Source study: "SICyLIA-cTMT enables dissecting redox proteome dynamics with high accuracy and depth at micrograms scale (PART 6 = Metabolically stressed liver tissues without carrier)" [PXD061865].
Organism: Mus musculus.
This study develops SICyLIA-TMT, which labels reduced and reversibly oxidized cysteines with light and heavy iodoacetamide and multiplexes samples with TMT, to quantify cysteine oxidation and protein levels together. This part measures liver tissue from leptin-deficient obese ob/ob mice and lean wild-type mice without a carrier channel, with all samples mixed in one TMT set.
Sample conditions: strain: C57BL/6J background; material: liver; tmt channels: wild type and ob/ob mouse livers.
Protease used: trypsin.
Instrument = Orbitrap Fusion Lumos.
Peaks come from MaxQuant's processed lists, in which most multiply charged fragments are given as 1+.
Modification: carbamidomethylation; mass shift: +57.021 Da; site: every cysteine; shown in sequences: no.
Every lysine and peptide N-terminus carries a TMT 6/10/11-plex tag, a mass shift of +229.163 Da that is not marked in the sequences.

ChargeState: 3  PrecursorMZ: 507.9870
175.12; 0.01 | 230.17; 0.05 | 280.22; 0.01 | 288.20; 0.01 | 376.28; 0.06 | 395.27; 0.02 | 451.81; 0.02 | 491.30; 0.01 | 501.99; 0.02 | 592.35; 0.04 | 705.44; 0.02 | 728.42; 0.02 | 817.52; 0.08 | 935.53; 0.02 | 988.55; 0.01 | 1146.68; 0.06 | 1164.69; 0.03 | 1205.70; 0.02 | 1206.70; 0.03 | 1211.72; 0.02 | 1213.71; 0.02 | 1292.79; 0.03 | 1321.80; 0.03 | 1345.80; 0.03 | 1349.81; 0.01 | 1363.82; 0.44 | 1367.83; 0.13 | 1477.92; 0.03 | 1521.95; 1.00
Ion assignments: 376.28 (y1) | 491.30 (y2) | 592.35 (y3) | 705.44 (y4) | 935.53 (y6) | 817.52 (b3) | 1146.68 (b6) | 501.99 (prec-H2O 3+) | 1521.95 (prec) | 230.17 (whole tag)
Call: KTEITDK
Estimated confidence: fairly high, 90%
Modifications: only the fixed ones
Mass error: +0.6 ppm
Matched intensity: 59%
Protein match: RuvB-like 1 (Ruvbl1, P60122)
Location: 268-274
Order not shown by the fragments: T2-E3